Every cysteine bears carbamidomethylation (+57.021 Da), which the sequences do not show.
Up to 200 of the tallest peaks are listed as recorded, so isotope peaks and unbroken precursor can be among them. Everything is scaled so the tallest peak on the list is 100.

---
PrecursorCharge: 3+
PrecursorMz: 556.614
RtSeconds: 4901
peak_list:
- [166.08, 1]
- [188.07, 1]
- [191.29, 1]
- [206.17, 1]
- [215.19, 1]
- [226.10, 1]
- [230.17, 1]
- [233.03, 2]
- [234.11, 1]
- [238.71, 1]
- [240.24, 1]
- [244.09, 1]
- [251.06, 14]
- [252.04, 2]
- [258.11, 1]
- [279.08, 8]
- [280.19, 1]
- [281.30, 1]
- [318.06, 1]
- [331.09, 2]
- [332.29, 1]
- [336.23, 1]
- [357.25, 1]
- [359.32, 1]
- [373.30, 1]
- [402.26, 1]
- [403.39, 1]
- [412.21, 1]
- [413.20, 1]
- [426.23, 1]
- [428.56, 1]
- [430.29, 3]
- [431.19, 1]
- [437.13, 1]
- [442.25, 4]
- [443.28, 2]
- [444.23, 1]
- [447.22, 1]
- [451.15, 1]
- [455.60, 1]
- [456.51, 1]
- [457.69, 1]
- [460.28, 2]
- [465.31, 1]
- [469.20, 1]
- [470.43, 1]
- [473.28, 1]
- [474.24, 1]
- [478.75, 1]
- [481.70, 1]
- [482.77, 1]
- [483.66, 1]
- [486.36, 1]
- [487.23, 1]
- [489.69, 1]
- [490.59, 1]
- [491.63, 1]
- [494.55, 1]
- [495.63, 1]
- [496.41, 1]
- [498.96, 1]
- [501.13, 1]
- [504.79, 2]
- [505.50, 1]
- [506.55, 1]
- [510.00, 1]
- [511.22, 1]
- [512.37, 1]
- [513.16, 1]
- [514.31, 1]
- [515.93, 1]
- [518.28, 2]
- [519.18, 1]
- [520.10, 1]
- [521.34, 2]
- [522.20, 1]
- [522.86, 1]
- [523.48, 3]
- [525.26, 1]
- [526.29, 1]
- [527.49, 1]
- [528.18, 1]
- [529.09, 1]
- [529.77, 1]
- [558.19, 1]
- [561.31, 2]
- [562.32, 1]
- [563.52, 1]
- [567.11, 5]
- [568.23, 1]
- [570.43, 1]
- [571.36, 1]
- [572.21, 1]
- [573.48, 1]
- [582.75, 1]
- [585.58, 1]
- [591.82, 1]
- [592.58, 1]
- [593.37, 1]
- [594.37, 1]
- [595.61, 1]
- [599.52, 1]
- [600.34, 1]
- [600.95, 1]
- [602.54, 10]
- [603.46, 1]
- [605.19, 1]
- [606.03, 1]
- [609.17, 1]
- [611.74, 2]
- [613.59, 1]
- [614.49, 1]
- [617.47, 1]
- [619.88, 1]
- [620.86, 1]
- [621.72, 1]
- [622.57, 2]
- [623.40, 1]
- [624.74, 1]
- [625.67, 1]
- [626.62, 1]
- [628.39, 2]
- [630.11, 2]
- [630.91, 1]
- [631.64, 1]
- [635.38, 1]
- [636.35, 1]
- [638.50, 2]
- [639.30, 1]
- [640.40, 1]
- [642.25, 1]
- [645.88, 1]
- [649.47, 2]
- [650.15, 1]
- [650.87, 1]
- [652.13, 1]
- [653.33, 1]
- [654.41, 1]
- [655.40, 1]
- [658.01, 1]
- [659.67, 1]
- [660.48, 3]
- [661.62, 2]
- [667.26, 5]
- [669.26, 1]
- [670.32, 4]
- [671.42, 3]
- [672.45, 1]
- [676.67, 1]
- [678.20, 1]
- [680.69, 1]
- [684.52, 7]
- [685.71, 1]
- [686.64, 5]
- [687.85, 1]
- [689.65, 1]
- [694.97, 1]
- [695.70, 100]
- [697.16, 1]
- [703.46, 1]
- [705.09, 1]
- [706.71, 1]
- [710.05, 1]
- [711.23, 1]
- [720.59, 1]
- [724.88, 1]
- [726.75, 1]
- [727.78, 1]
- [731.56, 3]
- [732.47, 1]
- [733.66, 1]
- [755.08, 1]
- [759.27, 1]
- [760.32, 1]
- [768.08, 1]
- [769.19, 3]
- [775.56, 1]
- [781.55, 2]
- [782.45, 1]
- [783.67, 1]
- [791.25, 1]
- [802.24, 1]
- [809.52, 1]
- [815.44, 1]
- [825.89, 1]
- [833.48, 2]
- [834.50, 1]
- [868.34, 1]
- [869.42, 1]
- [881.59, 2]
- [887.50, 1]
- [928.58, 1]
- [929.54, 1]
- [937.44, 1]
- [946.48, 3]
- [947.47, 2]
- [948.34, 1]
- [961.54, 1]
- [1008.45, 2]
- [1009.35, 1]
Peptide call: DYGEASWKAVTEKAL
Certainty: 99%
PTMs: none
Chemical formula: C75H114N18O25
Bond coverage: 9 of 14
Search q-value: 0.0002
Neutral mass: 1666.820 Da
Residues whose order the peaks leave open: D1-Y2, G3-E4, T11-A14
Assignments:
mz,ion
695.70,y13++
251.06,a2
602.54,y11++
279.08,b2
567.11,y10++
442.25,y4-H2O
731.56,y7
523.48,y9++
430.29,y8++
769.19,b14++
504.79,b9++
561.31,y5
562.32,y5 13C
732.47,y7 13C

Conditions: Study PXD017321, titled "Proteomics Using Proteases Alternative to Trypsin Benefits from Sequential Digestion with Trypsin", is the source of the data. Sample from Schizosaccharomyces pombe OY26. Conditions of this sample: strain: oy26; material: whole cell lysate; extract: in-gel digest with AspN. Digestion: Asp-N. The measurements used LTQ Orbitrap Elite as the mass spectrometer and CID for fragmentation. Fragment m/z values are accurate only to about 0.5.